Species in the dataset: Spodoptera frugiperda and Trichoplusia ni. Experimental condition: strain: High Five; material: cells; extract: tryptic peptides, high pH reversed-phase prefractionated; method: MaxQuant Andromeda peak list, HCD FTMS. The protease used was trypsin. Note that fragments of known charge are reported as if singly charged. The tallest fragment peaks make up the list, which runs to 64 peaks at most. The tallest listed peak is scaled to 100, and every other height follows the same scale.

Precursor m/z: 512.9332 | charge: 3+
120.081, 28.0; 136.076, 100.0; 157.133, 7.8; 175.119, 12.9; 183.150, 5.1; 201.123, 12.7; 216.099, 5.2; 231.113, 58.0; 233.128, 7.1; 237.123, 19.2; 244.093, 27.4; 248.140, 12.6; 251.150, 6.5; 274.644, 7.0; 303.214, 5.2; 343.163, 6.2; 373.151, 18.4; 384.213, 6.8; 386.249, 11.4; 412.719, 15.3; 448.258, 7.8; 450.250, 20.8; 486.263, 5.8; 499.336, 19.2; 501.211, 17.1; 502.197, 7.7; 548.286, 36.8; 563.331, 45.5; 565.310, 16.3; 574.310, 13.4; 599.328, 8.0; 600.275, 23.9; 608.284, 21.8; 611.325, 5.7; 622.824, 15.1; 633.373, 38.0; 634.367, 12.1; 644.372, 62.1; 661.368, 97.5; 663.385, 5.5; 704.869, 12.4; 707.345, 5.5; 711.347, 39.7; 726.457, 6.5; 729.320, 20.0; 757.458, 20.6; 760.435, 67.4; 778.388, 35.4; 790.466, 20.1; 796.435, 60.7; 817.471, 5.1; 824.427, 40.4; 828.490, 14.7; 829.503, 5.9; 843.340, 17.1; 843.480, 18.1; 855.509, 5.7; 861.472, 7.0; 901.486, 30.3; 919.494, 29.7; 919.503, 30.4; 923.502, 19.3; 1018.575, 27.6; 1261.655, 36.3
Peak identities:
- 303.214: y2+ +RK
- 450.250: y3+ +M[+15.9949]
- 563.331: y4+ +I
- 790.466: y6+ +NI
- 919.503: y7+ +E
- 1018.575: y8+ +V
- 574.310: y9++ +E
- 1261.655: y10+ +N
- 704.869: y11++ +F
- 386.249: y3-CH4SO+
- 499.336: y4-CH4SO+
- 855.509: y7-CH4SO+
- 901.486: y7-H2O+
- 565.310: y9-H2O++
- 622.824: y10-NH3++
- 373.151: b3-NH3+
- 501.211: b4-H2O+
- 502.197: b4-NH3+
- 600.275: b5-H2O+
- 729.320: b6-H2O+
- 248.140: a2+
- 343.163: NEV internal
- 120.081: F immonium
Putative peptide: QFNEVENIIM[+15.9949]RK [very strong, 99%]
Chemical formula: C66H109N19O21S; Theoretical neutral mass: 1535.7766 Da; Explained intensity: 31%; Bond coverage: 9 of 11; Order not fixed by the main ion series: N7-I8, R11-K12